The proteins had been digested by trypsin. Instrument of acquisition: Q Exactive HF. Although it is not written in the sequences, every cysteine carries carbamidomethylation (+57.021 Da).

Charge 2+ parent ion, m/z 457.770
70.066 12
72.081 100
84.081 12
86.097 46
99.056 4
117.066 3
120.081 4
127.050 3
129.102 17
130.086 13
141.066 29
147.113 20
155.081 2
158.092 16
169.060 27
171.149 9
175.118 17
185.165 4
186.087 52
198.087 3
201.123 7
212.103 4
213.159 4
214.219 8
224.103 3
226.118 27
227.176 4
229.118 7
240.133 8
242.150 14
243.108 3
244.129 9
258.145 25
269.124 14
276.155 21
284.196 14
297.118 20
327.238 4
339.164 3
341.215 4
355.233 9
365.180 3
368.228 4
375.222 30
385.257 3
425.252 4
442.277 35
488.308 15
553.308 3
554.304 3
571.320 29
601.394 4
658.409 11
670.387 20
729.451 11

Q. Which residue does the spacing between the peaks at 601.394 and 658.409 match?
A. The gap is 57.015, which matches glycine (G), residue mass 57.021.

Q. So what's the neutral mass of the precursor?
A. Neutral mass = 2 × (m/z − 1.00728) = 913.525 Da.

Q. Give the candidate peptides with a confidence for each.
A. ANAGLIVEK
Certainty: 99%

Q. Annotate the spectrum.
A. imm V (72.081); imm K-NH3 (84.081); imm L/I (86.097); y1-H2O (129.102); y1-NH3 (130.086); y1 (147.113); a2 (158.092); b2-NH3 (169.060); internal-IV-CO (185.165); b2 (186.087); internal-VE-CO (201.123); internal-IV (213.159); internal-LI (227.176); internal-VE (229.118); internal-AGL (242.150); internal-NAG (243.108); y2-H2O (258.145); y2 (276.155); internal-GLI (284.196); b4-NH3 (297.118); internal-AGLI (355.233); y3 (375.222); y4 (488.308); y5 (601.394); y6 (658.409); y7 (729.451)